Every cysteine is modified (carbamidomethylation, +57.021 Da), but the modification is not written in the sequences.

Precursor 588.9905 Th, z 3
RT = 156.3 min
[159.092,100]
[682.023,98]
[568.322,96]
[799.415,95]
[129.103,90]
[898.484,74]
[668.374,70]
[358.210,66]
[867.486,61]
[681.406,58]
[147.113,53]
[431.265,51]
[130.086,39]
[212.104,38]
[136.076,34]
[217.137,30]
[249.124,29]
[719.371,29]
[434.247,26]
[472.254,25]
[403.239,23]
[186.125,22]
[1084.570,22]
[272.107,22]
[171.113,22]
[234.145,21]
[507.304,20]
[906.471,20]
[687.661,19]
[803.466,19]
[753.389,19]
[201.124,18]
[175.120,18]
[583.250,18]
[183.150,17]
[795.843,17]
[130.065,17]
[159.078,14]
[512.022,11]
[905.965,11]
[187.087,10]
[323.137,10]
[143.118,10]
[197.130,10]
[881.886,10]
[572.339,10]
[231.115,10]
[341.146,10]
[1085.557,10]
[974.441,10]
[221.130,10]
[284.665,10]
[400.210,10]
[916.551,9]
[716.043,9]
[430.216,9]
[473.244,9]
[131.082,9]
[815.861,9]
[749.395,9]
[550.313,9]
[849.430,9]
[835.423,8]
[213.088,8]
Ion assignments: 129.103 is y(1)-H2O, 130.086 is y(1)-NH3, 143.118 is int(GL-CO), 147.113 is y(1), 159.092 is Imm-W, 171.113 is int(GL), 197.130 is int(PV), 231.115 is int(VM), 284.665 is y(6)++, 400.210 is b(7)++, 431.265 is y(5), 434.247 is y(8)++, 472.254 is b(4), 568.322 is y(6), 668.374 is b(6), 681.406 is y(7), 753.389 is b(14)++, 799.415 is b(7), 867.486 is y(8), 898.484 is b(8), 1084.570 is b(9)
Putative peptide: N(+0.98)SRLPVMVWIHGGGLK
Reliability: 95%
Precursor mass error: -0.5 ppm
Explained intensity: 54%
Cleavages seen: 9 of 15
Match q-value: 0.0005
Neutral mass: 1763.950 Da

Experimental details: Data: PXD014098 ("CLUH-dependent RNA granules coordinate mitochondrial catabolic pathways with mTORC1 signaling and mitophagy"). Sample organism: Mus musculus. Recorded for this sample: material: primary hepatocytes; genotype: liver-specific Cluh knockout. The digesting enzyme was trypsin. Tandem mass spectra were obtained on Q Exactive by means of HCD fragmentation.